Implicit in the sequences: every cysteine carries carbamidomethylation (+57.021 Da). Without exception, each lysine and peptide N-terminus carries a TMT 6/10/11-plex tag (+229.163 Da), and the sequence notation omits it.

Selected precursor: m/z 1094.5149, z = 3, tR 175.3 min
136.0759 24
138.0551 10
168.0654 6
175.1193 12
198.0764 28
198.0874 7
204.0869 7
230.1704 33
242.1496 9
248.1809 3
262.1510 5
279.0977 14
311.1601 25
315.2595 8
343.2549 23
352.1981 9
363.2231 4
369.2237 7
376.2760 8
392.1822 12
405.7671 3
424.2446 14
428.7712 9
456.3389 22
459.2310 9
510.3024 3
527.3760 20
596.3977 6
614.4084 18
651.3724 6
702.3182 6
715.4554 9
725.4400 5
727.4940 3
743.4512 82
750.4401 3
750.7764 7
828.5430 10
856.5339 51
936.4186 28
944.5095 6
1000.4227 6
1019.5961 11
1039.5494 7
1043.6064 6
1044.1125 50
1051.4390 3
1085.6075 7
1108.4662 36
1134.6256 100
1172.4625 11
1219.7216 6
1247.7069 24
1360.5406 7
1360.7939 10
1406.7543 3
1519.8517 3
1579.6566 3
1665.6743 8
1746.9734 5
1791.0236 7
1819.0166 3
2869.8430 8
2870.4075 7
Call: LLASEIYDILQSSNM(+15.99)ADGDSFNEM(+15.99)NSR [90%]
Modifications: oxidation on M15 and oxidation on M24; Calculated mass: 3280.5067 Da; Matched intensity: 67%; Residues the ladder does not order: Q11-D17, G18-D19, S20-N25
Peaks accounted for:
| m/z | ion |
|---|---|
| 136.0759 | imm(Y) |
| 175.1193 | y1 |
| 230.1704 | cleaved tag |
| 242.1496 | int(LQ) |
| 262.1510 | y2 |
| 279.0977 | int(YD) |
| 315.2595 | a1 |
| 343.2549 | b1 |
| 392.1822 | int(IYD) |
| 456.3389 | b2 |
| 459.2310 | y4-CH4SO |
| 527.3760 | b3 |
| 596.3977 | b4-H2O |
| 614.4084 | b4 |
| 702.3182 | y6-CH4SO |
| 715.4554 | a5 |
| 725.4400 | b5-H2O |
| 743.4512 | b5 |
| 828.5430 | a6 |
| 856.5339 | b6 |
| 936.4186 | y8-CH4SO |
| 1000.4227 | y8 |
| 1019.5961 | b7 |
| 1051.4390 | y9-CH4SO |
| 1108.4662 | y10-CH4SO |
| 1134.6256 | b8 |
| 1172.4625 | y10 |
| 1219.7216 | a9 |
| 1247.7069 | b9 |
| 1360.7939 | b10 |

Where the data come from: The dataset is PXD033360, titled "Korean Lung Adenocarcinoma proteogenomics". Sample species: Homo sapiens. Experimental condition: material: lung tissue; clinical group: never-smoker lung adenocarcinoma without EGFR or ALK alteration; extract: tryptic peptides, high-pH reversed-phase fraction, global proteome; fraction: 7. enzyme=trypsin. These are HCD spectra acquired on Q Exactive.